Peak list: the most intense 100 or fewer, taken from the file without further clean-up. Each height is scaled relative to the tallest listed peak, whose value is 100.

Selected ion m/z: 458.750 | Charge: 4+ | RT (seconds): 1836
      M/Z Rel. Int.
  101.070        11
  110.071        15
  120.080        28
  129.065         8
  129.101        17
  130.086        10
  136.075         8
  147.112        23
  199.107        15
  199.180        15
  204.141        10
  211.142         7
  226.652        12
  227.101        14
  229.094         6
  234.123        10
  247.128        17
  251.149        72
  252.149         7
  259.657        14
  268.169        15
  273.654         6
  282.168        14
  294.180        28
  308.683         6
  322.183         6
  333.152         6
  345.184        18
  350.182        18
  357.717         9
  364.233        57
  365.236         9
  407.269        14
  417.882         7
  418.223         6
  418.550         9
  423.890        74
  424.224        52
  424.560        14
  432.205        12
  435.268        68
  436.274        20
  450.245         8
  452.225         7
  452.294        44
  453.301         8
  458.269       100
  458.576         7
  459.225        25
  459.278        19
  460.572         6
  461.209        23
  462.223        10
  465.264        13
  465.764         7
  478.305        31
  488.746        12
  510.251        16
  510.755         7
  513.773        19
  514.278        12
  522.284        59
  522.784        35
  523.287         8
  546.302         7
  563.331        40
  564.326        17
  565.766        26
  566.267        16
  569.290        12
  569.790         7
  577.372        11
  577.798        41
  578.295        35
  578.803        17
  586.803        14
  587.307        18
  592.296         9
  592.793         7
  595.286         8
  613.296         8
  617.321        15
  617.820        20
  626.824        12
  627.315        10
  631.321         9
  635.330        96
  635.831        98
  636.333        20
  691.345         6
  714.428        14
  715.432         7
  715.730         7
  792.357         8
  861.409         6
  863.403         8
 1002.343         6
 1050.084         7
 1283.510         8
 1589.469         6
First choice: LHIAQPENNTHVALFK (confidence 0.99)
Explained intensity: 62%
Backbone bonds with an ion: 13 of 15
Order not fixed by the main ion series: L1-H2, N9-T10
Ions assigned: imm. Q 101.070, imm. H 110.071, imm. F 120.080, y1-H2O 129.101, y1-NH3 130.086, y1 147.112, internal-PE-CO 199.107, internal-PE 227.101, internal-NN 229.094, b2 251.149, b5-NH3++ 273.654, b5++ 282.168, y2 294.180, b6-NH3++ 322.183, y6++ 357.717, b3 364.233, b3 isotope 365.236, y3 407.269, y11+++ 423.890, y11+++ isotope 424.224, y11+++ 2nd isotope 424.560, b4 435.268, b4 isotope 436.274, internal-HIAQ 450.245, internal-NTHV 452.225, y8++ 465.264, y8++ isotope 465.764, y4 478.305, y9-NH3++ 513.773, y9-NH3++ isotope 514.278, y9++ 522.284, y9++ isotope 522.784, y9++ 2nd isotope 523.287, b5-NH3 546.302, b5 563.331, y5 577.372, y10-H2O++ 577.798, y10-H2O++ isotope 578.295, y10++ 586.803, y10++ isotope 587.307, y11-NH3++ 626.824, y11++ 635.330, y11++ isotope 635.831, y11++ 2nd isotope 636.333, y6 714.428, y6 isotope 715.432

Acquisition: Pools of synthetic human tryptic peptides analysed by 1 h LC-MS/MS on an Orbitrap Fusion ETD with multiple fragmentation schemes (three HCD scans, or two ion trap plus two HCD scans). Experimental condition: run type: standard. Fragmentation mode: HCD. Source: synthetic peptides.